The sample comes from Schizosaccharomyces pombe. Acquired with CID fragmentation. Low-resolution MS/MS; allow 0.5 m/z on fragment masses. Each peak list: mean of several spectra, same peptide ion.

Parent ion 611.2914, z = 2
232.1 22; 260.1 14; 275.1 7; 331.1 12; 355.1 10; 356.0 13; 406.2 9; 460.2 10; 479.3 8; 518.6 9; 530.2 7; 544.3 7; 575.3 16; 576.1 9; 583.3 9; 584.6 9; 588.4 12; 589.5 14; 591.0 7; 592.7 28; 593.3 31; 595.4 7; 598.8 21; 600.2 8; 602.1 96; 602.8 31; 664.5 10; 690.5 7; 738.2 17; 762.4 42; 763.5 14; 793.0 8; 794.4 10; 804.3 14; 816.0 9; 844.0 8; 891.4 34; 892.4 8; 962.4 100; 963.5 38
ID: C[Carbamidomethyl]VAEGWLMGAK
Posterior probability: 0.99
Molecular formula: C53H84N14O15S2 | Theoretical neutral mass: 1220.5682 Da | Matched intensity: 54% | Protein: Probable proline dehydrogenase, mitochondrial (SPCC70.03c, O74524) | Taxon: Schizosaccharomyces pombe | Stretches of unproven order: C1-V2, G5-L7, G9-K11
Assigned peaks: 232.1 is a2, 260.1 is b2, 275.1 is y3, 331.1 is b3, 406.2 is y4, 460.2 is b4, 602.1 is prec-H2O++, 762.4 is y7, 763.5 is y7 13C, 891.4 is y8, 892.4 is y8 13C, 962.4 is y9, 963.5 is y9 13C